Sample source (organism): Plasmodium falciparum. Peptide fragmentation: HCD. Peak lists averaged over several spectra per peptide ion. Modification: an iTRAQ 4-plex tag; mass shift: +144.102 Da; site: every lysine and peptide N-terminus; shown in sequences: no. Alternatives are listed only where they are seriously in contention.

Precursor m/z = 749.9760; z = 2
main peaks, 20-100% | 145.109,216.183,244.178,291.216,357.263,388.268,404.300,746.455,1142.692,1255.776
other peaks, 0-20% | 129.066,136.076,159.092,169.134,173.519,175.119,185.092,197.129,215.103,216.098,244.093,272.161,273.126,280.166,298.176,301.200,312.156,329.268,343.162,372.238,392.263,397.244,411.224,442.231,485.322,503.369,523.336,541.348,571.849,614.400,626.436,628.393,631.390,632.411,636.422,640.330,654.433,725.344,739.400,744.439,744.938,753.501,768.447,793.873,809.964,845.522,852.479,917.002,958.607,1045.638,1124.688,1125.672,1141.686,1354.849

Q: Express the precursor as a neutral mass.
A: The value is 1497.937 Da, the product of (m/z − 1.00728) and 2.

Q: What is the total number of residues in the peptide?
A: 11 amino acid residues.

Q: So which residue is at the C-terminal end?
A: Residue: lysine (K).

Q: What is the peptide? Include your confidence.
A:
* VLPSIVNEVLK	0.99

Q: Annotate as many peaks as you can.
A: y9 at 1142.692, b1 at 244.178, y1 at 291.216, b2 at 357.263, y2 at 404.300, whole tag at 145.109, y5 at 746.455, a1 at 216.183, y10 at 1255.776, y6 at 845.522, y3 at 503.369, int. NE-CO at 216.098, y4 at 632.411, y8 at 1045.638, int. LPS at 298.176, int. PSIVNE at 640.330, int. VNE at 343.162, b4 at 541.348, b6 at 753.501, b5-H2O at 636.422, int. LPS-H2O at 280.166, int. PSIV at 397.244, y10++ at 628.393, b5 at 654.433, y7 at 958.607, int. PS at 185.092, y9-NH3 at 1125.672, y4-H2O at 614.400, a2 at 329.268, y9++ at 571.849, y9-H2O at 1124.688, int. NE at 244.093, int. VNEV at 442.231, a5 at 626.436